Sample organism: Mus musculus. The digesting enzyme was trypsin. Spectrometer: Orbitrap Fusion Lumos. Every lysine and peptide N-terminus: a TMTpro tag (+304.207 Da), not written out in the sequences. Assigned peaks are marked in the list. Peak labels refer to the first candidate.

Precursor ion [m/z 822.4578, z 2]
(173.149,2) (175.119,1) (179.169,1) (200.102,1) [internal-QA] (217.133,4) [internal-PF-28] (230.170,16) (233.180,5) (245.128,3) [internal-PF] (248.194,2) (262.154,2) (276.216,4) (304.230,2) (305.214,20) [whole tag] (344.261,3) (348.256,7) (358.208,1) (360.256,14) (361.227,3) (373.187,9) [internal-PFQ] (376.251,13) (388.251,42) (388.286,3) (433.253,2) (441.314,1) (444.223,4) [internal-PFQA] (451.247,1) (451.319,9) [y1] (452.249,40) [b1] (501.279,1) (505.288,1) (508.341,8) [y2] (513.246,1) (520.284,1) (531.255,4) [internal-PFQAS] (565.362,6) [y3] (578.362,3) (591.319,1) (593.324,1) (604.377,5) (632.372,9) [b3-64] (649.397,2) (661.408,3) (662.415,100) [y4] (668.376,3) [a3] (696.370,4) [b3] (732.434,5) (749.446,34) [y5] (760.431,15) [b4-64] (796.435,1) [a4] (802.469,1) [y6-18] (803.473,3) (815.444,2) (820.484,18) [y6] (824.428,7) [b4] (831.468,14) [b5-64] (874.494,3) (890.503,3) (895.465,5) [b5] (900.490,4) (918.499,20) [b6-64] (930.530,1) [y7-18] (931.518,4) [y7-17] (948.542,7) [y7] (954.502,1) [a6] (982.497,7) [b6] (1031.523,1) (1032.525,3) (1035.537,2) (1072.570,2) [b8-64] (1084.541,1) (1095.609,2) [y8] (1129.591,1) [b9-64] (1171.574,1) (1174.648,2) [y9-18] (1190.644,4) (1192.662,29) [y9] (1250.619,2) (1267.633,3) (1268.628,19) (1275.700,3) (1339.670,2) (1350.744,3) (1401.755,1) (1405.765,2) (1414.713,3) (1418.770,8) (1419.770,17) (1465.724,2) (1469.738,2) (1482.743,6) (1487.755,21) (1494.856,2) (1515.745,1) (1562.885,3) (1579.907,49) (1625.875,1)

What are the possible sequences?
M[Oxidation]PFQASPGGK
ID confidence: almost certain

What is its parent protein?
Methyl-CpG-binding protein 2 (Mecp2, Q9Z2D6), residues 224 to 233.

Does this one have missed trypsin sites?
There are none.

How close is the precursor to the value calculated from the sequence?
The deviation from the calculated m/z of 822.4572 is +0.8 ppm.

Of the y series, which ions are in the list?
y1, y2, y3, y4, y5, y6, y7, y8 and y9.